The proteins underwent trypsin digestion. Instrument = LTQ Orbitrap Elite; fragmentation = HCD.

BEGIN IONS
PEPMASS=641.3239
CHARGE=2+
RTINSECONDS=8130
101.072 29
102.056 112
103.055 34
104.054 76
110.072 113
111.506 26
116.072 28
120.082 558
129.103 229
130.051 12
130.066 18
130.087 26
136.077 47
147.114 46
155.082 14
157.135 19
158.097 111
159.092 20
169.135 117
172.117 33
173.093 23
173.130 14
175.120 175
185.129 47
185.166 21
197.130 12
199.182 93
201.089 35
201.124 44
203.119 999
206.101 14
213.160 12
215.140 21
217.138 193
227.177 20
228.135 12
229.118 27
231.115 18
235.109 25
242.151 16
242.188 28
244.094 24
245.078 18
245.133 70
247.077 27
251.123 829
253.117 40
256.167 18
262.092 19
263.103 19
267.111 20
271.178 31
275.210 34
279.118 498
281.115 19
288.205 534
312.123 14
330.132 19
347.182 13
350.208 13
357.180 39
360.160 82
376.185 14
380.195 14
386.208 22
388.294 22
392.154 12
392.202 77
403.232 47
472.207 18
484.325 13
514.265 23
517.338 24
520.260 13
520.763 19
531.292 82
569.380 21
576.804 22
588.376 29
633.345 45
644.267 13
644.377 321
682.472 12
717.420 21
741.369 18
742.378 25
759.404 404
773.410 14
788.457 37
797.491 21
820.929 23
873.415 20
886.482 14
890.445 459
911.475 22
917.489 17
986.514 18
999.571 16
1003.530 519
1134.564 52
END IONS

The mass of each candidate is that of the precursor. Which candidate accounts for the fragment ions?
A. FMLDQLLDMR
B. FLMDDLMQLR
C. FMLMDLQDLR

It is C, FMLMDLQDLR. A count of matched b and y ions gives 6 for A, 5 for B and 11 for C.

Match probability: 0.99
Assigned peaks:
- imm. Q, 101.072
- imm. M, 104.054
- imm. F, 120.082
- y1, 175.120
- internal DL-CO, 201.124
- internal ML-CO, 217.138
- internal DL, 229.118
- internal LQ, 242.151
- internal QD, 244.094
- internal ML, 245.133
- internal MD, 247.077
- a2, 251.123
- y2-NH3, 271.178
- b2, 279.118
- y2, 288.205
- internal DLQ, 357.180
- internal LMD, 360.160
- y3-NH3, 386.208
- b3, 392.202
- y3, 403.232
- internal DLQD, 472.207
- y4-NH3, 514.265
- y4, 531.292
- y5, 644.377
- y6-NH3, 742.378
- y6, 759.404
- y7-NH3, 873.415
- y7, 890.445
- y8, 1003.530
- y9, 1134.564
Looks chimeric with: ILSTKDEVLHEIFDEAEAELKK, 4+, precursor 640.09. Ions: y1 147.114, b2 227.177, y2 275.210, y3 388.294, y4 517.338, y5 588.376, y6 717.420, y7 788.457, b9 999.571